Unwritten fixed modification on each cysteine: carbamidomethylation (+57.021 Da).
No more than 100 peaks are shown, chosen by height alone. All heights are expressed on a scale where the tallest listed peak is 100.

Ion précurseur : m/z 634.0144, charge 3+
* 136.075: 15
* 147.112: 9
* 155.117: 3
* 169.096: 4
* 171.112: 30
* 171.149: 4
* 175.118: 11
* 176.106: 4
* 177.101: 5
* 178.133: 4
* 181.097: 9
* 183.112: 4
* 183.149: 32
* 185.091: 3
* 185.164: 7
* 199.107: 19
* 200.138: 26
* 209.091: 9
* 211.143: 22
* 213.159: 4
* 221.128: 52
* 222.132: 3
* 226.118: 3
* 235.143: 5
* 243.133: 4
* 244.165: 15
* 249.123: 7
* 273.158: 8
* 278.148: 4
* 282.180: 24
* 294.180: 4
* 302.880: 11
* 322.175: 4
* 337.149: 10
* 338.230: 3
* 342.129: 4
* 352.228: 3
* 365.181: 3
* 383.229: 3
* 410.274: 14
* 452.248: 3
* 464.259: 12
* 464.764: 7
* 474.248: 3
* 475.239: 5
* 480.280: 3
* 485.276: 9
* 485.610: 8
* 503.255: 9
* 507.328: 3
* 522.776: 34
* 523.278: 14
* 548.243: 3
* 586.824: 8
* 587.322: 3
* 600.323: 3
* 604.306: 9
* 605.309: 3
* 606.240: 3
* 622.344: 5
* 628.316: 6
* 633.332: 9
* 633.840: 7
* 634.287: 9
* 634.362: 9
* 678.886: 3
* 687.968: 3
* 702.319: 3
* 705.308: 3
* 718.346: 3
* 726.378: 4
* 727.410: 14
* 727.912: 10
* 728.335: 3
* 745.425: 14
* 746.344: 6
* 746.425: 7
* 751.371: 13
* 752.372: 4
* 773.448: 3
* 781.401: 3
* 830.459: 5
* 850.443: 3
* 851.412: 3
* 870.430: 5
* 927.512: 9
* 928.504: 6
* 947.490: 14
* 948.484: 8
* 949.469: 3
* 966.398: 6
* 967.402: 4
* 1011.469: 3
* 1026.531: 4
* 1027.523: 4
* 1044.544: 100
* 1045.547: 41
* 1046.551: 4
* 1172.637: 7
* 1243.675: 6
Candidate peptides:
  TFPTPIAKPPVFTGK(+27.99)DR (confidence 85%)
Formula: C89H138N22O24
Calculated monoisotopic mass: 1899.0254 Da
Precursor error: -2.1 ppm
Backbone bonds with an ion: 12 of 16
Source protein: Lipoamide acyltransferase component of branched-chain alpha-keto acid dehydrogenase complex, mitochondrial (Dbt, P53395)
Position in protein: 236-252
Order not fixed by the main ion series: T1-F2, P3-T4, G14-D16
Matched peaks: y1 (175.12) | a2 (221.13) | a2 13C (222.13) | b2 (249.12) | int. PIA (282.18) | int. PPV (294.18) | int. TPIA (383.23) | int. PIAK (410.27) | y8++ (474.25) | int. PTPIA (480.28) | y4 (503.26) | int. PIAKP (507.33) | y9++ (522.78) | y9++ 13C (523.28) | y10++ (586.82) | y10++ 13C (587.32) | y5 (604.31) | y5 13C (605.31) | y11++ (622.34) | y12++ (678.89) | y13++ (727.41) | y13++ 13C (727.91) | y6 (751.37) | y6 13C (752.37) | y7 (850.44) | y8 (947.49) | y9-H2O (1026.53) | y9-NH3 (1027.52) | y9 (1044.54) | y9 13C (1045.55) | y9 13C2 (1046.55) | y10 (1172.64) | y11 (1243.68)

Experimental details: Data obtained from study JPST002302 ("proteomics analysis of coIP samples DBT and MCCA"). Source organism: Mus musculus. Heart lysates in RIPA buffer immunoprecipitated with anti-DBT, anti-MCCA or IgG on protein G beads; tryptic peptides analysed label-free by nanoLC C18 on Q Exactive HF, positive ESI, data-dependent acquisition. Experimental condition: treatment: anti-DBT antibody pull-down. Digestion: trypsin. Fragmentation by HCD.